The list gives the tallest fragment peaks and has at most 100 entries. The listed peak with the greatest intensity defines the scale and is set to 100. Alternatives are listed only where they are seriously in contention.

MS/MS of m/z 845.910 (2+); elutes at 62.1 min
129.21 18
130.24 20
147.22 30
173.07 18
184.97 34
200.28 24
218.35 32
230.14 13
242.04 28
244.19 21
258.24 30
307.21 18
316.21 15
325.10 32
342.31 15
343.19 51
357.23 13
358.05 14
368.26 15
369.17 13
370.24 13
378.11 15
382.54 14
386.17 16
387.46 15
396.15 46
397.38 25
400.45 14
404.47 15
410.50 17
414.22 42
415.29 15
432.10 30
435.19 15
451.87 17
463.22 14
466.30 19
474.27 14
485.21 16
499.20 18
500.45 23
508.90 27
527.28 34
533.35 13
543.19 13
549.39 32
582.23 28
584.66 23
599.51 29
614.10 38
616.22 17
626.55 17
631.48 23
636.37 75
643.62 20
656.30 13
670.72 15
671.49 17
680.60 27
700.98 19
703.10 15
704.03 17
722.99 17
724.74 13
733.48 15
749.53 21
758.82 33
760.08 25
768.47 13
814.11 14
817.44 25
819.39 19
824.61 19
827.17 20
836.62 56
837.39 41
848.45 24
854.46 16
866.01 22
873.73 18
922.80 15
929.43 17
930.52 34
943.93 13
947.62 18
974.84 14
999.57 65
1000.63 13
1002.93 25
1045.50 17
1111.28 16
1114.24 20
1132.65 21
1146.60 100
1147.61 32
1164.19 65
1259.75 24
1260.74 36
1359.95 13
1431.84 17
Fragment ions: 147.22 [y1] | 435.19 [y3] | 549.39 [y4] | 636.37 [y5] | 749.53 [y6] | 836.62 [y7] | 999.57 [y8] | 500.45 [y8++] | 1146.60 [y9] | 1259.75 [y10] | 1431.84 [y12] | 129.21 [y1-H2O] | 258.24 [y2-NH3] | 343.19 [b4-H2O] | 414.22 [b5-H2O] | 527.28 [b6-H2O] | 415.29 [b5-H2O isotope] | 1000.63 [y8 isotope] | 1147.61 [y9 isotope]
Top hit: SATTAIFYSISNC[Carbamidomethyl]QK
Estimated confidence: 99%
Mods: carbamidomethylation on C13 | Elemental formula: C73H115N19O25S | Theoretical neutral mass: 1689.8032 Da | Bonds covered: 10 of 14 | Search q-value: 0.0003 | Precursor neutral mass: 1689.805 Da

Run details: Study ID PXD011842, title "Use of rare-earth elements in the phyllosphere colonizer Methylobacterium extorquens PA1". Sample organism: Methylorubrum extorquens PA1. Conditions of this sample: strain: PA1; material: bacterial cells. Cleaved with trypsin. Instrument used: Orbitrap Fusion. Fragmentation used: HCD. The fragment scans are low resolution (about ±0.5 m/z).